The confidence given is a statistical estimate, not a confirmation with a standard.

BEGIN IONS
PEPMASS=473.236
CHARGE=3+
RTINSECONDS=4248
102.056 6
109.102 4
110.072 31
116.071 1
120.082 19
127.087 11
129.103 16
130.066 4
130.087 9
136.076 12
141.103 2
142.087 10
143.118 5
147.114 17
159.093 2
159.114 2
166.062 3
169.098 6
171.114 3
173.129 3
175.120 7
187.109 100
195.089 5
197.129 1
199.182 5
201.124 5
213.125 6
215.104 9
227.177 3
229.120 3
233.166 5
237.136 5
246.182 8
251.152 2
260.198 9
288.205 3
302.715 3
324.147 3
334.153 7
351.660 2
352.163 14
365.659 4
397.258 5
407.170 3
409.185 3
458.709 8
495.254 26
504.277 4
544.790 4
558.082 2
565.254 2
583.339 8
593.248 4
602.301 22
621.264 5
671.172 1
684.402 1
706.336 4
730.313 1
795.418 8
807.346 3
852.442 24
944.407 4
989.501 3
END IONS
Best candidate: DVDVHGPDWHLK (confidence 99%)
Modified residues: none
Monoisotopic mass: 1416.6786 Da
Protein: Neuroblast differentiation-associated protein AHNAK (AHNAK, Q09666)
Taxon: Homo sapiens
Neutral mass: 1416.686 Da
Stretches of unproven order: D1-V2, P7-D8
Labelled peaks: 187.109 [a2], 110.072 [H immonium], 495.254 [y8++], 852.442 [y7], 602.301 [y10++], 147.114 [y1], 129.103 [y1-H2O], 352.163 [internal DVH], 130.087 [y1-NH3], 260.198 [y2], 215.104 [b2], 795.418 [y6], 583.339 [y4], 195.089 [internal HG], 397.258 [y3], 237.136 [internal VH], 544.790 [y9++], 989.501 [y8], 407.170 [internal HGPD], 409.185 [internal DVHG], 324.147 [internal WH], 251.152 [internal HL], 159.093 [W immonium]

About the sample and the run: Species: Homo sapiens. Sample conditions: material: saliva; clinical group: healthy; fraction: 7. The experiment used HCD for fragmentation.